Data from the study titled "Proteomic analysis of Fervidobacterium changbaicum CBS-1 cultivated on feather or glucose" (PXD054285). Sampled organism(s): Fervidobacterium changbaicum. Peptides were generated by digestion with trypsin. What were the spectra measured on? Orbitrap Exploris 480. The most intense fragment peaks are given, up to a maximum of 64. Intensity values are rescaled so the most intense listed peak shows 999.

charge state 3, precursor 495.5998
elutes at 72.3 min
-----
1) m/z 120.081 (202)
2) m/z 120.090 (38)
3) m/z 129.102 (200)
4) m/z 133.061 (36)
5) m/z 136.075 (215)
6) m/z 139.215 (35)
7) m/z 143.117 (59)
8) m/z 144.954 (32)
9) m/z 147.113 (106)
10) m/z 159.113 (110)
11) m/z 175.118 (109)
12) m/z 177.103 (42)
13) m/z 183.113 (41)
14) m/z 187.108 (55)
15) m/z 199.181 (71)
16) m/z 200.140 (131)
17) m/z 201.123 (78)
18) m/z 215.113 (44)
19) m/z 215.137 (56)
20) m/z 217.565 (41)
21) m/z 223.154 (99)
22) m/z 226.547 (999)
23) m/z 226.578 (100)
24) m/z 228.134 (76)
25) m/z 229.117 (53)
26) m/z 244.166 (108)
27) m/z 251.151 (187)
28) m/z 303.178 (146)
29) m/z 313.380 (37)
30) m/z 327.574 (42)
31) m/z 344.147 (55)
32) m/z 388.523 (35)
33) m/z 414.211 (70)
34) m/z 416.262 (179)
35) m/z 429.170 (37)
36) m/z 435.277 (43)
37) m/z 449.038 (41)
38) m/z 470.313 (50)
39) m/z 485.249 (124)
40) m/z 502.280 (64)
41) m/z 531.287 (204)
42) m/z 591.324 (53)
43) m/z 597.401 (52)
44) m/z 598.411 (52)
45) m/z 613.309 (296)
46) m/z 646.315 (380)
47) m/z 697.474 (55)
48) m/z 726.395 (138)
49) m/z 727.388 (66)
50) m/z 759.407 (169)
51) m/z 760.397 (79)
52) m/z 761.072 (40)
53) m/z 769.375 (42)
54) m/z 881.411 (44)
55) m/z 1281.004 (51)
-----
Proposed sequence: HIYAQIIDDIAGR - confident
Modifications: none | Calculated mass: 1483.7783 Da | Matched intensity: 40% | Protein: Large ribosomal subunit protein uL18 (rplR, A0ABX5QRI0) | Position in protein: 39-51 | Protein's organism: Fervidobacterium changbaicum | Neutral mass: 1483.778 Da | Stretches of unproven order: H1-I2, A11-G12
Ion assignments:
y6 646.315
b5 613.309
immonium Y 136.075
y5 531.287
b2 251.151
y4 416.262
y7 759.407
y3 303.178
b6 726.395
b4 485.249
y1 175.118
a2 223.154
b3 414.211
int(IDD) 344.147
y2-17 215.113